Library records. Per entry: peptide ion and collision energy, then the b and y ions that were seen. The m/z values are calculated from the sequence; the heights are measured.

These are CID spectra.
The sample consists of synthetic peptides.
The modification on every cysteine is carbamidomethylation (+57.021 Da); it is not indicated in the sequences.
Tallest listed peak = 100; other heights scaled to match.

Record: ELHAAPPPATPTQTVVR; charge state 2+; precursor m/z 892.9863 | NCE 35
1263.706=100.0 y(12)+
522.267=35.0 b(5)+
884.462=14.0 b(9)+
632.356=9.0 y(12)++
1334.743=8.0 y(13)+
451.230=6.0 b(4)+
1166.653=6.0 y(11)+
771.923=5.0 y(15)++
380.193=4.0 b(3)+
800.462=4.0 y(7)+
828.465=3.0 y(16)++
1405.780=3.0 y(14)+
619.320=2.0 b(6)+
1069.600=2.0 y(10)+
583.830=1.0 y(11)++

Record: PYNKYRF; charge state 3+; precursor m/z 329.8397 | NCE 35
445.730=100.0 y(6)++
243.129=29.0 y(3)++
485.251=23.0 y(3)+
364.198=15.0 y(5)++
252.134=13.0 b(4)++
411.716=11.0 b(6)++
322.187=10.0 y(2)+
166.086=8.0 y(1)+
375.166=7.0 b(3)+
261.123=6.0 b(2)+
503.261=5.0 b(4)+
307.176=4.0 y(4)++
613.346=3.0 y(4)+

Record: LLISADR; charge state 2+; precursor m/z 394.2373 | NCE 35
561.299=100.0 y(5)+
227.175=52.0 b(2)+
448.215=30.0 y(4)+
340.259=13.0 b(3)+
361.183=5.0 y(3)+
281.153=4.0 y(5)++
427.292=3.0 b(4)+
674.383=2.0 y(6)+
290.146=1.0 y(2)+

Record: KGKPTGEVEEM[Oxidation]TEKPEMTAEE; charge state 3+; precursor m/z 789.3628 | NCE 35
1045.493=100.0 b(19)++
1110.014=62.9 b(20)++
1009.974=38.3 b(18)++
959.450=32.1 b(17)++
716.835=21.0 b(13)++
780.882=12.3 b(14)++
893.930=12.3 b(16)++
806.324=7.4 y(7)+
1063.461=6.2 y(9)+
601.790=4.9 b(11)++
652.314=4.9 b(12)++
934.419=4.9 y(8)+
1119.493=4.9 y(20)++
277.103=3.7 y(2)+
698.383=3.7 b(7)+
709.271=3.7 y(6)+
926.494=3.7 b(9)+
348.140=2.5 y(3)+
449.188=2.5 y(4)+
528.272=2.5 b(10)++
569.341=2.5 b(6)+
580.228=2.5 y(5)+
797.452=2.5 b(8)+
927.885=2.5 y(16)++
978.408=2.5 y(17)++
1026.935=2.5 y(18)++
1055.537=2.5 b(10)+
1164.509=2.5 y(10)+
463.751=1.2 b(9)++